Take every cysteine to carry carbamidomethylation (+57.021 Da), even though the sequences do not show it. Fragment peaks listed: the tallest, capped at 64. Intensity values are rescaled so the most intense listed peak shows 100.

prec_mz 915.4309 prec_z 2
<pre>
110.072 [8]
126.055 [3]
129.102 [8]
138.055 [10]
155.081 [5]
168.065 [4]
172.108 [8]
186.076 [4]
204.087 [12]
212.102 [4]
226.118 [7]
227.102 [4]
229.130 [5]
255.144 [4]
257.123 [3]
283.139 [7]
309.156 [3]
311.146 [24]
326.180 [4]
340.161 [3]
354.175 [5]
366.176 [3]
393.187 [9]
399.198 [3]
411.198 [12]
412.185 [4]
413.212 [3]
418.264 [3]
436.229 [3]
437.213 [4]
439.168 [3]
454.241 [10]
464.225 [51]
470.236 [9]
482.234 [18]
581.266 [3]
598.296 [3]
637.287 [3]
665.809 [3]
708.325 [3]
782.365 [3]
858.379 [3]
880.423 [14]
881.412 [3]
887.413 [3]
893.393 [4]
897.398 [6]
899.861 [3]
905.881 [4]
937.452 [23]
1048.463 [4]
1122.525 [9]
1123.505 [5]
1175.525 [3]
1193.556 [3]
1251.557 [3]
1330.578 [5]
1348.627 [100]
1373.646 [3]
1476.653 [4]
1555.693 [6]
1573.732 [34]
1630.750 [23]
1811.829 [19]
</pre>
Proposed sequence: AGAGPGAPEGQGPGGAQGGSIH
Estimated probability: 99%
Mods: none
Elemental formula: C75H116N26O28
Precursor mass error: +1.1 ppm
Matched intensity: 70%
Backbone bonds with an ion: 12 of 21
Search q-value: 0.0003
From protein: Sulfiredoxin-1 (Srxn1, Q9D975)
Stretches of unproven order: A1-A3, G10-Q11, P13-A16, G19-H22
Peak annotations:
| m/z | ion |
|---|---|
| 110.072 | imm(H) |
| 155.081 | int. GP |
| 172.108 | a3 |
| 212.102 | int. GPG |
| 226.118 | int. AGP |
| 227.102 | int. PE |
| 229.130 | a4 |
| 257.123 | b4 |
| 283.139 | int. QGP |
| 326.180 | a5 |
| 340.161 | int. GQGP |
| 354.175 | b5 |
| 393.187 | b6-H2O |
| 411.198 | b6 |
| 412.185 | int. PEGQ |
| 413.212 | y4 |
| 454.241 | a7 |
| 464.225 | b7-H2O |
| 470.236 | y5 |
| 482.234 | b7 |
| 581.266 | y6-NH3 |
| 598.296 | y6 |
| 665.809 | y15-H2O++ |
| 708.325 | b9 |
| 880.423 | y10 |
| 937.452 | y11 |
| 1048.463 | y12-NH3 |
| 1122.525 | y13 |
| 1251.557 | y14 |
| 1348.627 | y15 |
| 1573.732 | y18 |
| 1630.750 | y19 |

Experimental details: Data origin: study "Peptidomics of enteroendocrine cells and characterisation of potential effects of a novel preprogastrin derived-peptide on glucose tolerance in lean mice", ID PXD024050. The sample was sourced from Mus musculus. The samples were not digested with a protease. MS used: Q Exactive.